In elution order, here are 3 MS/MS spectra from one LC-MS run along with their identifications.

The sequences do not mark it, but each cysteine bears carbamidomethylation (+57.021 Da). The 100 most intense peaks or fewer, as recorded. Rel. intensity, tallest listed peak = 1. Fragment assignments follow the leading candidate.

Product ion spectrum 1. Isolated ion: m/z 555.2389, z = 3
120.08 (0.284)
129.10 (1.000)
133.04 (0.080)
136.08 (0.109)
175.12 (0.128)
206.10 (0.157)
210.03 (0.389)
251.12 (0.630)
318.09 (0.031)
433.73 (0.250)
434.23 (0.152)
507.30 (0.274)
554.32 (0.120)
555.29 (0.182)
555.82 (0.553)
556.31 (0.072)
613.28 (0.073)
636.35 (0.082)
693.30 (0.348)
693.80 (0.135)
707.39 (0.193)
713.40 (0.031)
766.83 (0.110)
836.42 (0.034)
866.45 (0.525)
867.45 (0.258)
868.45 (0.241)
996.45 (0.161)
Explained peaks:
- y(4), 507.30
- y(5), 636.35
- y(6), 707.39
- y(7), 836.42
- y(8), 996.45
- y(10)++, 613.28
- y(11)++, 693.30
- y(12)++, 766.83
- y(1)-H2O, 129.10
- a(2), 251.12
- imm F, 120.08
- imm C(cam), 133.04
- y(11)++ 13C, 693.80
Likeliest peptide: MFCTQCEAEGFRK
Assignment confidence: secure
Explained intensity: 52%

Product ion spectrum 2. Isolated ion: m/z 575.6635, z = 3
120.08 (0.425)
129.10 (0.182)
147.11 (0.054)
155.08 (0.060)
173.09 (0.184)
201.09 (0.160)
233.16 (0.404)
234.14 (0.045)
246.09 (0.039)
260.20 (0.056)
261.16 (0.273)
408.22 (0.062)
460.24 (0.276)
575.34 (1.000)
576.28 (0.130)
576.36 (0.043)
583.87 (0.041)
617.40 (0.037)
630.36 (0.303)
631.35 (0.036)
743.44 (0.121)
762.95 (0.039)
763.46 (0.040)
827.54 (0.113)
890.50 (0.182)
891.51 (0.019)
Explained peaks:
- y(1), 147.11
- y(2), 260.20
- y(5), 617.40
- y(7), 827.54
- y(11)++, 583.87
- y(14)++, 762.95
- b(2), 201.09
- y(1)-H2O, 129.10
- a(2), 173.09
- imm F, 120.08
- y(14)++ 13C, 763.46
Likeliest peptide: AEMNIGPGKPLPLFLK
Assignment confidence: probable
Explained intensity: 31%

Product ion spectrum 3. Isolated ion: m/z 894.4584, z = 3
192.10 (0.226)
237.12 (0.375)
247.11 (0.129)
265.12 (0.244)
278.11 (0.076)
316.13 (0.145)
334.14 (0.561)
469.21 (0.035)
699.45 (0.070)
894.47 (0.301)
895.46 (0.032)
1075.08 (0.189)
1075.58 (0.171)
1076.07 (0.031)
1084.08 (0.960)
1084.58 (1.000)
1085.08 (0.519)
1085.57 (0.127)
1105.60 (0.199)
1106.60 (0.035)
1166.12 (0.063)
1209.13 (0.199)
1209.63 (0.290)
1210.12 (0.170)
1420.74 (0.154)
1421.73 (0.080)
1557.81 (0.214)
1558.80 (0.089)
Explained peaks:
- y(6), 699.45
- y(10), 1105.60
- y(13), 1420.74
- y(14), 1557.81
- y(20)++, 1084.08
- y(22)++, 1209.13
- b(2), 265.12
- y(20)-H2O++, 1075.08
- b(2)-H2O, 247.11
- b(3)-H2O, 334.14
- a(2), 237.12
- y(20)-H2O++ 13C, 1075.58
- y(20)++ 13C, 1084.58
- y(20)++ 13C2, 1085.08
- y(20)++ 13C3, 1085.57
- y(10) 13C, 1106.60
- y(22)++ 13C, 1209.63
- y(22)++ 13C2, 1210.12
- y(13) 13C, 1421.73
Likeliest peptide: YTSYPTAVQLHSEVGSFDLLNALR
Assignment confidence: probable
Explained intensity: 85%

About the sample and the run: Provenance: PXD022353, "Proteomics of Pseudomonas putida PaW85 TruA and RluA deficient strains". The sample was sourced from Pseudomonas putida KT2440. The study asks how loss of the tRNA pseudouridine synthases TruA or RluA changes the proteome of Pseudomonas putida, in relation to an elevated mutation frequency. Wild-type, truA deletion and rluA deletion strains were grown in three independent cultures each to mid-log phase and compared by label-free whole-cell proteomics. Conditions of this sample: strain: PaW85 (KT2440 isogenic); material: whole cells; genotype: rluA deletion; medium: M9 glucose + casamino acids; time: mid-log phase. Digestion enzyme: trypsin. Measured on LTQ Orbitrap XL.